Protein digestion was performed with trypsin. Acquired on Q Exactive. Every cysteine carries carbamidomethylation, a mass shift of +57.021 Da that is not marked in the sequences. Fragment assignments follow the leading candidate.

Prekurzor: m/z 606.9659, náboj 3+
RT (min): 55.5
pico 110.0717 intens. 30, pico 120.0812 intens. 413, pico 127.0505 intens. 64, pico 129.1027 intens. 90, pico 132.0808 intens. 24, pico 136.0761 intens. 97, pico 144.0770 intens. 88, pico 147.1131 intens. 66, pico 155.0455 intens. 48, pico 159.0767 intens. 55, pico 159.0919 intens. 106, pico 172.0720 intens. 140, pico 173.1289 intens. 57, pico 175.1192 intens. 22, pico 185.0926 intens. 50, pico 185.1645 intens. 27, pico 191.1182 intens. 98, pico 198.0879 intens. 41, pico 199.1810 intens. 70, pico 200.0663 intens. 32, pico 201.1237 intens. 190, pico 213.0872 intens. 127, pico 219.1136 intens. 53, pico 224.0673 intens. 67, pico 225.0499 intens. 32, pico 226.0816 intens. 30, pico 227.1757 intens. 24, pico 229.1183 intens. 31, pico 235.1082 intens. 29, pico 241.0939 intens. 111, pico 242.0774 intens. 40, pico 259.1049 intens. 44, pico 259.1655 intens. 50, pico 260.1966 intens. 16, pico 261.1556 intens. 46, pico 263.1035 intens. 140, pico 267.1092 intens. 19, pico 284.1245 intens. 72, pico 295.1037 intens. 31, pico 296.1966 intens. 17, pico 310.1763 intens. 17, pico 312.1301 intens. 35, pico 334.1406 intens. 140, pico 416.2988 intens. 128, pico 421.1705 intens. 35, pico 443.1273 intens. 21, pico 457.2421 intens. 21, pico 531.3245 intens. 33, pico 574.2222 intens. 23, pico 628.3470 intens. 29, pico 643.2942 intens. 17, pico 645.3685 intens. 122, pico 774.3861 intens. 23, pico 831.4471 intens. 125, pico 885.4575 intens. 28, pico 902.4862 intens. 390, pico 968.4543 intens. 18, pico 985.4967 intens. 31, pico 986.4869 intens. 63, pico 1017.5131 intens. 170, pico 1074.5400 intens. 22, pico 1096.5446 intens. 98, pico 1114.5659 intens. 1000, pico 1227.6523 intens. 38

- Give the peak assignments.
  m/z 120.0812: imm. F
m/z 129.1027: y1-H2O
m/z 144.0770: a2
m/z 147.1131: y1
m/z 155.0455: b2-NH3
m/z 159.0767: int(SA)
m/z 159.0919: imm. W
m/z 172.0720: b2
m/z 185.0926: int(PD-CO)
m/z 191.1182: int(AF-CO)
m/z 201.1237: int(DI-CO)
m/z 213.0872: int(PD)
m/z 219.1136: int(AF)
m/z 229.1183: int(DI)
m/z 235.1082: int(FD-CO)
m/z 241.0939: b3-H2O
m/z 242.0774: b3-NH3
m/z 259.1049: b3
m/z 260.1966: y2
m/z 263.1035: int(FD)
m/z 284.1245: int(PDA)
m/z 312.1301: b4-H2O
m/z 334.1406: int(AFD)
m/z 416.2988: y3
m/z 421.1705: int(SAFD)
m/z 531.3245: y4
m/z 574.2222: b6-H2O
m/z 628.3470: y5-NH3
m/z 645.3685: y5
m/z 831.4471: y6
m/z 885.4575: y7-NH3
m/z 902.4862: y7
m/z 1017.5131: y8
m/z 1114.5659: y9
m/z 1227.6523: y10

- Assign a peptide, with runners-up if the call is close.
  1) NGSAFDIPDAWNDRIK (prob. 0.99)